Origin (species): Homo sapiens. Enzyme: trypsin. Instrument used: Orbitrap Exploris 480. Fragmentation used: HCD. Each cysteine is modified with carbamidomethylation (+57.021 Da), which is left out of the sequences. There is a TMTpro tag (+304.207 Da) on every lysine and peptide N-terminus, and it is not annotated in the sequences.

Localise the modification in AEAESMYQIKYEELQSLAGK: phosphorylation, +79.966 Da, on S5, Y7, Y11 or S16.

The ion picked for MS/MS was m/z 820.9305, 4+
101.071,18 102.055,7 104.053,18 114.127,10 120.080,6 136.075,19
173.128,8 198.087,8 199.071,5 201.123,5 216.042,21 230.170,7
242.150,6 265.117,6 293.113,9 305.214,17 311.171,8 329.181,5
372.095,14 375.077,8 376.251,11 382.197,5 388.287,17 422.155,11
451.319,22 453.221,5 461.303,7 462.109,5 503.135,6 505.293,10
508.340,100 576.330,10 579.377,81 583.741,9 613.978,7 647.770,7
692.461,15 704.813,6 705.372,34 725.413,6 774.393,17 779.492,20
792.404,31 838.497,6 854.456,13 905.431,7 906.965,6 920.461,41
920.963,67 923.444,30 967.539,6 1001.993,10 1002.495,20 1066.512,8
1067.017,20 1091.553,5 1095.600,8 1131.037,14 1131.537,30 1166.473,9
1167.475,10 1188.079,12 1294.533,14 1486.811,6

What is seen for b5 at 792.404 and b6 at 923.444 fits Y7 and does not fit S5. When tested against b10++ at 920.461, b7 at 1166.473 and b8 at 1294.533, the placement at Y7 holds and the placement at Y11 does not. The observation of y5 at 779.492, b10++ at 920.461 and b8 at 1294.533 is consistent with Y7 and inconsistent with S16. AEAESMY(ph)QIKYEELQSLAGK, with Y7 as the site.

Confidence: 99%
Assigned peaks:
101.071 imm Q
102.055 imm E
104.053 imm M
136.075 imm Y
173.128 int SL-CO
201.123 int SL
216.042 imm Y(ph)
242.150 int QI
265.117 int YE-CO
293.113 int YE
305.214 whole tag
311.171 int LQS-H2O
329.181 int LQS
372.095 int Y(ph)Q
375.077 int MY(ph)
376.251 b1
422.155 int YEE
451.319 y1
462.109 int SMY(ph)
503.135 int MY(ph)Q
505.293 b2
508.340 y2
576.330 b3
579.377 y3
692.461 y4
705.372 b4
725.413 int KYE
774.393 b5-H2O
779.492 y5
792.404 b5
838.497 int IKYE
854.456 int KYEE
905.431 b6-H2O
920.461 b10++
920.963 b10++ isotope
923.444 b6
1001.993 b11++
1002.495 b11++ isotope
1066.512 b12++
1067.017 b12++ isotope
1131.037 b13++
1131.537 b13++ isotope
1166.473 b7
1167.475 b7 isotope
1294.533 b8